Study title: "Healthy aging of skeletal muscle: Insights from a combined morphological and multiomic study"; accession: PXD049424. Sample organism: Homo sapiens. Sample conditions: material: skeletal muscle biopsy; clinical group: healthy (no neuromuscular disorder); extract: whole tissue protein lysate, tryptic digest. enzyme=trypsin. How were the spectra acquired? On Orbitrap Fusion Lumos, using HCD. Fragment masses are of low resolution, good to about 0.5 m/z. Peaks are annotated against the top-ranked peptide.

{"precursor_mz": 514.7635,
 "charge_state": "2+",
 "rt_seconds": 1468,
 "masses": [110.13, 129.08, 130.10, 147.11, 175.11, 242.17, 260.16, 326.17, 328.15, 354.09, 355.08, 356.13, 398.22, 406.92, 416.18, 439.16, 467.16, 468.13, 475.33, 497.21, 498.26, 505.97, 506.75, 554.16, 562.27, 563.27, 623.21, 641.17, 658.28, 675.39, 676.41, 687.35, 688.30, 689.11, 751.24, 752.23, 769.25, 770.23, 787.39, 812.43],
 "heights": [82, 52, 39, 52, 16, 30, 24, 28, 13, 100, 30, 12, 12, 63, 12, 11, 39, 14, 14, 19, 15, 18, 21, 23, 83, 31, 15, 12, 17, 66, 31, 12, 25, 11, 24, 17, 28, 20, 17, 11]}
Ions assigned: 110.13 -> Imm-H | 129.08 -> y1-H2O | 147.11 -> y1 | 242.17 -> y2-H2O | 260.16 -> y2 | 326.17 -> a3 | 354.09 -> b3 | 355.08 -> b3 13C | 406.92 -> y7(2+) | 439.16 -> a4 | 467.16 -> b4 | 468.13 -> b4 13C | 475.33 -> y4 | 505.97 -> prec-H2O(2+) | 554.16 -> b5 | 562.27 -> y5 | 563.27 -> y5 13C | 623.21 -> b6-H2O | 641.17 -> b6 | 675.39 -> y6 | 676.41 -> y6 13C | 751.24 -> b7-H2O | 769.25 -> b7 | 812.43 -> y7
Sequences that fit:
1. [Formyl]-GMHISSQIK 90%
PTMs: formylation on the N-terminus
Chemical formula: C43H73N13O14S
Calculated mass: 1027.5121 Da
Intensity explained: 76%
Cleavages seen: 7 of 8
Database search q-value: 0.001
Taxon: Homo sapiens
Measured neutral mass: 1027.512 Da